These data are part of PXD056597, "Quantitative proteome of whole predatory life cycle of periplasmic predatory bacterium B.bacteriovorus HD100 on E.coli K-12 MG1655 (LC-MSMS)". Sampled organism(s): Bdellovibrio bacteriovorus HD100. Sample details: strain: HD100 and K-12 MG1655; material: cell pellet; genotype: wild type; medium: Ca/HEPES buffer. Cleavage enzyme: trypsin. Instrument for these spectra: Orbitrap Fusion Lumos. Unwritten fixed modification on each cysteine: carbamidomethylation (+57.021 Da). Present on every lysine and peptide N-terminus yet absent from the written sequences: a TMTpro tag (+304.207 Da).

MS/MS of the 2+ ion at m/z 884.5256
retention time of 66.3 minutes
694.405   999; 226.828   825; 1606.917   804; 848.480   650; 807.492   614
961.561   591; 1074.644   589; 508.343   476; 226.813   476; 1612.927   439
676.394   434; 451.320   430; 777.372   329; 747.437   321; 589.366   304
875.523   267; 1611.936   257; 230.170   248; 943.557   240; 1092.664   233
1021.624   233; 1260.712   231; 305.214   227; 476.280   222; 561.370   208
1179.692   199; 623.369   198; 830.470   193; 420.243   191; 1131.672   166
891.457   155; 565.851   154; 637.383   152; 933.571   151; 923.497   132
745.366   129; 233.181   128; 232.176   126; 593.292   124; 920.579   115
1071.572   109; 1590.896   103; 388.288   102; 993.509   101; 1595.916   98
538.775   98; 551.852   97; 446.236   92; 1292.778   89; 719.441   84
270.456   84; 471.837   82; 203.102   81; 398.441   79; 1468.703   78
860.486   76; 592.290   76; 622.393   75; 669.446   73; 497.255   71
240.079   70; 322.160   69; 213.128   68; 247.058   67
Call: GNLSATIIGEGK - firm, 99%
Modified residues: only the fixed ones
Elemental formula: C65[13C]14H136N16[15N]4O24
Bond coverage: 10 of 11
Species: Bdellovibrio bacteriovorus
Precursor neutral mass: 1767.037 Da
Order not shown by the fragments: G1-N2
Fragment assignments: 451.32 = y1; 508.34 = y2; 637.38 = y3; 694.41 = y4; 807.49 = y5; 920.58 = y6; 1021.62 = y7; 1092.66 = y8; 1179.69 = y9; 1292.78 = y10; 476.28 = b2; 589.37 = b3; 676.39 = b4; 747.44 = b5; 848.48 = b6; 961.56 = b7; 1074.64 = b8; 1131.67 = b9; 1260.71 = b10; 830.47 = b6-H2O; 943.56 = b7-H2O; 561.37 = a3; 719.44 = a5; 933.57 = a7; 875.52 = precursor-H2O^2; 305.21 = whole tag